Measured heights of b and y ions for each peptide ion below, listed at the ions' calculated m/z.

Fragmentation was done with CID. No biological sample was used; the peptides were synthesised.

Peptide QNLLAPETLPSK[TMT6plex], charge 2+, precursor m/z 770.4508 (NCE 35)
243.109|1.0 [b2] 356.193|7.0 [b3] 376.276|5.0 [y1]
452.271|9.0 [y6(2+)] 469.277|5.0 [b4] 500.797|6.0 [y7(2+)]
536.316|4.0 [y8(2+)] 540.314|21.0 [b5] 560.361|42.0 [y3]
637.367|11.0 [b6] 649.400|2.0 [y10(2+)] 673.445|6.0 [y4]
706.422|6.0 [y11(2+)] 867.457|2.0 [b8] 903.535|1.0 [y6]
980.541|12.0 [b9] 1000.588|100.0 [y7] 1071.625|19.0 [y8]
1077.594|4.0 [b10] 1184.709|6.0 [y9]

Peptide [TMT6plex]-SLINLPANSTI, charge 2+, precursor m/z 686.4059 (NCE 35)
233.150|2.0 [y2] 320.182|2.0 [y3] 430.286|2.0 [b2]
434.225|3.0 [y4] 543.370|14.0 [b3] 602.314|85.0 [y6]
657.413|9.0 [b4] 715.398|6.0 [y7] 770.497|100.0 [b5]
829.441|11.0 [y8] 938.587|7.0 [b7] 942.525|2.0 [y9]
1052.630|6.0 [b8] 1139.662|5.0 [b9]

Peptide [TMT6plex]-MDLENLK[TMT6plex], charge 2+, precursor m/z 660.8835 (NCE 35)
361.211|16.1 [b1] 376.276|43.6 [y1] 476.238|100.0 [b2]
489.360|21.0 [y2] 589.322|17.7 [b3] 603.403|41.9 [y3]
718.364|33.9 [b4] 732.445|17.7 [y4] 832.407|22.6 [b5]
845.529|66.1 [y5] 945.491|21.0 [b6] 960.556|25.8 [y6]

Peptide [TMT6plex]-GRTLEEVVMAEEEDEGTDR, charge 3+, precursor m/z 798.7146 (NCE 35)
272.674|3.1 [b3(2+)] 391.194|3.1 [y3] 393.737|12.5 [b5(2+)]
411.167|3.1 [y7(2+)] 443.293|6.2 [b2] 448.215|21.9 [y4]
458.258|40.6 [b6(2+)] 475.689|6.2 [y8(2+)] 507.793|43.8 [b7(2+)]
544.340|9.4 [b3] 557.327|81.2 [b8(2+)] 575.728|6.2 [y10(2+)]
577.258|46.9 [y5] 622.847|68.8 [b9(2+)] 641.249|12.5 [y11(2+)]
657.424|12.5 [b4] 658.366|62.5 [b10(2+)] 690.783|9.4 [y12(2+)]
692.285|28.1 [y6] 722.887|53.1 [b11(2+)] 740.317|12.5 [y13(2+)]
786.467|31.2 [b5] 787.408|34.4 [b12(2+)] 804.838|6.2 [y14(2+)]
821.327|21.9 [y7] 851.930|34.4 [b13(2+)] 869.360|6.2 [y15(2+)]
909.443|100.0 [b14(2+)] 915.510|18.8 [b6] 925.902|3.1 [y16(2+)]
950.370|31.2 [y8] 973.964|21.9 [b15(2+)] 976.425|9.4 [y17(2+)]
1002.475|12.5 [b16(2+)] 1014.578|21.9 [b7] 1052.999|3.1 [b17(2+)]
1054.476|6.2 [y18(2+)] 1079.412|28.1 [y9] 1110.512|56.2 [b18(2+)]
1113.646|25.0 [b8] 1150.449|31.2 [y10] 1244.687|9.4 [b9]
1281.490|25.0 [y11] 1315.724|6.2 [b10] 1380.558|6.2 [y12]

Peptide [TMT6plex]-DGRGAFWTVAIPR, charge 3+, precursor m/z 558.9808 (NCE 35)
175.119|10.0 [y1] 228.650|1.0 [y4(2+)] 272.172|12.0 [y2]
279.664|9.0 [b3(2+)] 308.174|3.0 [b4(2+)] 328.708|2.0 [y6(2+)]
343.693|16.0 [b5(2+)] 345.197|32.0 [b1] 385.256|9.0 [y3]
402.219|5.0 [b2] 417.227|13.0 [b6(2+)] 421.748|1.0 [y7(2+)]
456.293|37.0 [y4] 495.282|12.0 [y8(2+)] 510.267|33.0 [b7(2+)]
530.801|18.0 [y9(2+)] 555.361|10.0 [y5] 560.790|2.0 [b8(2+)]
610.325|21.0 [b9(2+)] 615.341|3.0 [b4] 637.362|6.0 [y11(2+)]
645.843|52.0 [b10(2+)] 656.409|33.0 [y6] 665.873|100.0 [y12(2+)]
686.378|4.0 [b5] 702.385|55.0 [b11(2+)] 750.912|20.0 [b12(2+)]
833.447|1.0 [b6] 842.488|8.0 [y7] 989.557|3.0 [y8]
1060.594|2.0 [y9] 1117.615|5.0 [y10] 1120.574|2.0 [b8]
1290.679|2.0 [b10]

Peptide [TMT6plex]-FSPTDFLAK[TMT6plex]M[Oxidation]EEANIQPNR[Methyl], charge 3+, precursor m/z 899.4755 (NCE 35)
377.239|14.0 [b1] 378.212|4.0 [y6(2+)] 400.230|16.0 [y3]
464.271|20.0 [b2] 528.289|11.0 [y4] 641.373|6.0 [y5]
662.371|5.0 [b4] 733.426|46.0 [b9(2+)] 755.416|9.0 [y6]
777.398|100.0 [b5] 794.919|8.0 [y11(2+)] 806.944|10.0 [b10(2+)]
826.453|34.0 [y7] 830.438|11.0 [y12(2+)] 871.465|13.0 [b11(2+)]
924.466|9.0 [b6] 935.987|22.0 [b12(2+)] 955.496|21.0 [y8]
960.514|83.0 [y14(2+)] 971.505|7.0 [b13(2+)] 1018.028|4.0 [y15(2+)]
1028.527|12.0 [b14(2+)] 1037.551|9.0 [b7] 1068.552|3.0 [y16(2+)]
1084.538|39.0 [y9] 1108.588|26.0 [b8] 1117.078|70.0 [y17(2+)]
1149.098|55.0 [b16(2+)] 1160.594|32.0 [y18(2+)] 1231.574|12.0 [y10]
1254.646|13.0 [b18(2+)] 1465.846|1.0 [b9] 1588.831|1.0 [y11]

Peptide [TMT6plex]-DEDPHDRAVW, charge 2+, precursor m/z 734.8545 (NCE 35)
345.197|5.0 [b1] 474.240|5.0 [b2] 531.304|14.0 [y4]
547.757|4.0 [b7(2+)] 583.275|3.0 [b8(2+)] 589.267|100.0 [b3]
632.810|9.0 [b9(2+)] 646.331|1.0 [y5] 880.442|87.0 [y7]
938.405|11.0 [b6] 995.469|2.0 [y8] 1124.512|3.0 [y9]

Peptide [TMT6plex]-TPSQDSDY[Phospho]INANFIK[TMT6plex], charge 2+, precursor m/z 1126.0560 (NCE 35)
331.218|15.0 [b1] 376.276|33.0 [y1] 428.271|5.0 [b2]
489.360|20.0 [y2] 515.303|6.0 [b3] 636.428|22.0 [y3]
643.361|10.0 [b4] 750.471|20.0 [y4] 758.388|100.0 [b5]
804.879|2.0 [y11(2+)] 821.508|26.0 [y5] 845.420|6.0 [b6]
868.908|2.0 [y12(2+)] 912.424|6.0 [y13(2+)] 935.551|38.0 [y6]
960.447|79.0 [b7] 1048.635|26.0 [y7] 1203.477|11.0 [b8]
1291.665|57.0 [y8] 1316.561|16.0 [b9] 1406.692|9.0 [y9]
1430.604|12.0 [b10] 1493.724|88.0 [y10] 1501.641|11.0 [b11]
1608.751|11.0 [y11] 1615.684|10.0 [b12] 1762.752|9.0 [b13]
1823.841|11.0 [y13] 1875.836|22.0 [b14] 1920.894|38.0 [y14]

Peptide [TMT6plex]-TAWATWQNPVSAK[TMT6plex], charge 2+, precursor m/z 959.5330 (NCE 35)
331.218|9.0 [b1] 376.276|27.0 [y1] 402.255|14.0 [b2]
447.313|16.0 [y2] 534.345|40.0 [y3] 588.334|35.0 [b3]
633.413|4.0 [y4] 659.371|53.0 [b4] 730.466|100.0 [y5]
758.909|4.0 [y11(2+)] 760.419|38.0 [b5] 794.428|2.0 [y12(2+)]
844.509|83.0 [y6] 946.498|15.0 [b6] 972.568|19.0 [y7]
1074.557|59.0 [b7] 1158.647|32.0 [y8] 1188.600|67.0 [b8]
1259.695|31.0 [y9] 1285.653|3.0 [b9] 1330.732|39.0 [y10]
1384.721|23.0 [b10] 1471.753|7.0 [b11] 1516.811|19.0 [y11]
1542.790|4.0 [b12] 1587.848|8.0 [y12]

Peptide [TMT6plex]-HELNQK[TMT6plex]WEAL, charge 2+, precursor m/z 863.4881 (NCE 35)
367.229|8.0 [b1] 426.232|2.0 [b5(2+)] 496.272|10.0 [b2]
518.261|2.0 [y4] 559.314|4.0 [y7(2+)] 604.861|25.0 [b6(2+)]
609.356|8.0 [b3] 615.856|2.0 [y8(2+)] 680.377|2.0 [y9(2+)]
697.901|32.0 [b7(2+)] 723.399|6.0 [b4] 762.422|100.0 [b8(2+)]
797.941|71.0 [b9(2+)] 851.457|6.0 [b5] 875.519|7.0 [y5]
1003.577|3.0 [y6] 1117.620|10.0 [y7] 1230.704|12.0 [y8]
1359.747|9.0 [y9]

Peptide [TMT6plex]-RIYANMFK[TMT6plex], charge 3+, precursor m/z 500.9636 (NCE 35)
193.639|5.0 [b1(2+)] 250.181|2.0 [b2(2+)] 262.176|2.0 [y2(2+)]
327.696|2.0 [y3(2+)] 331.713|6.0 [b3(2+)] 367.232|10.0 [b4(2+)]
376.276|78.0 [y1] 384.717|1.0 [y4(2+)] 386.271|4.0 [b1]
424.253|39.0 [b5(2+)] 489.773|28.0 [b6(2+)] 523.344|100.0 [y2]
563.307|18.0 [b7(2+)] 654.385|36.0 [y3] 662.419|4.0 [b3]
733.456|6.0 [b4] 768.428|9.0 [y4] 839.465|3.0 [y5]
847.499|15.0 [b5] 978.539|5.0 [b6] 1002.528|2.0 [y6]
1115.612|1.0 [y7] 1125.608|3.0 [b7]

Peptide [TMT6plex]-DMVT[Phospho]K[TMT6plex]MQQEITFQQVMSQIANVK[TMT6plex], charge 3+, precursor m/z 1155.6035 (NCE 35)
345.197|5.0 [b1] 376.276|32.0 [y1] 475.344|13.0 [y2]
476.238|5.0 [b2] 557.293|6.0 [b5(2+)] 560.323|3.0 [y8(2+)]
575.306|6.0 [b3] 589.387|24.0 [y3] 622.813|3.0 [b6(2+)]
660.424|55.0 [y4] 673.887|2.0 [y10(2+)] 686.842|5.0 [b7(2+)]
737.916|2.0 [y11(2+)] 750.871|5.0 [b8(2+)] 756.320|4.0 [b4]
773.508|34.0 [y5] 811.450|3.0 [y12(2+)] 815.393|17.0 [b9(2+)]
861.974|3.0 [y13(2+)] 871.935|27.0 [b10(2+)] 901.567|22.0 [y6]
918.516|3.0 [y14(2+)] 922.459|4.0 [b11(2+)] 983.037|5.0 [y15(2+)]
988.599|61.0 [y7] 995.993|9.0 [b12(2+)] 1047.067|7.0 [y16(2+)]
1060.022|30.0 [b13(2+)] 1111.096|14.0 [y17(2+)] 1113.578|10.0 [b5]
1119.639|75.0 [y8] 1124.051|100.0 [b14(2+)] 1173.586|34.0 [b15(2+)]
1176.616|3.0 [y18(2+)] 1218.708|32.0 [y9] 1239.106|37.0 [b16(2+)]
1244.618|5.0 [b6] 1282.622|6.0 [b17(2+)] 1346.766|47.0 [y10]
1355.245|38.0 [y19(2+)] 1372.677|5.0 [b7] 1403.193|25.0 [b19(2+)]
1438.712|40.0 [b20(2+)] 1474.825|16.0 [y11] 1495.286|3.0 [y21(2+)]
1495.733|36.0 [b21(2+)] 1500.736|4.0 [b8] 1545.267|74.0 [b22(2+)]
1560.807|7.0 [y22(2+)] 1621.893|10.0 [y12] 1629.778|3.0 [b9]
1722.941|12.0 [y13] 1742.862|6.0 [b10] 1836.025|3.0 [y14]
1965.068|2.0 [y15] 1990.978|3.0 [b12]

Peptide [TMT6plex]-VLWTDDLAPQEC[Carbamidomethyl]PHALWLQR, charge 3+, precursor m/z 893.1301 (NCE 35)
301.674|1.0 [y4(2+)] 303.178|1.0 [y2] 329.239|3.0 [b1]
416.262|5.0 [y3] 442.323|5.0 [b2] 462.264|5.0 [y7(2+)]
510.791|5.0 [y8(2+)] 590.806|2.0 [y9(2+)] 602.341|16.0 [y4]
628.402|8.0 [b3] 655.327|2.0 [y10(2+)] 715.425|15.0 [y5]
719.356|2.0 [y11(2+)] 729.450|3.0 [b4] 767.883|100.0 [y12(2+)]
786.462|16.0 [y6] 803.401|12.0 [y13(2+)] 844.477|15.0 [b5]
859.943|13.0 [y14(2+)] 917.457|5.0 [y15(2+)] 923.521|6.0 [y7]
946.464|10.0 [b14(2+)] 959.504|34.0 [b6] 981.983|13.0 [b15(2+)]
1020.574|36.0 [y8] 1025.494|2.0 [y17(2+)] 1038.525|15.0 [b16(2+)]
1072.588|20.0 [b7] 1118.534|4.0 [y18(2+)] 1131.564|8.0 [b17(2+)]
1143.625|75.0 [b8] 1175.076|2.0 [y19(2+)] 1180.604|13.0 [y9]
1188.106|3.0 [b18(2+)] 1252.136|2.0 [b19(2+)] 1309.647|9.0 [y10]
1368.736|2.0 [b10] 1437.706|2.0 [y11] 1497.779|2.0 [b11]
1534.758|13.0 [y12] 1657.809|2.0 [b12]

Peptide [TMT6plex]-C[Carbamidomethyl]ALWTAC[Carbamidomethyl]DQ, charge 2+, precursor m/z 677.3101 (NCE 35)
262.103|16.9 [y2] 390.201|3.9 [b1] 422.134|40.3 [y3]
461.238|5.2 [b2] 493.171|26.0 [y4] 574.322|45.5 [b3]
594.219|72.7 [y5] 760.401|100.0 [b4] 780.298|32.5 [y6]
861.449|37.7 [b5] 893.382|9.1 [y7] 932.486|59.7 [b6]
964.419|1.3 [y8] 1092.517|24.7 [b7] 1207.544|13.0 [b8]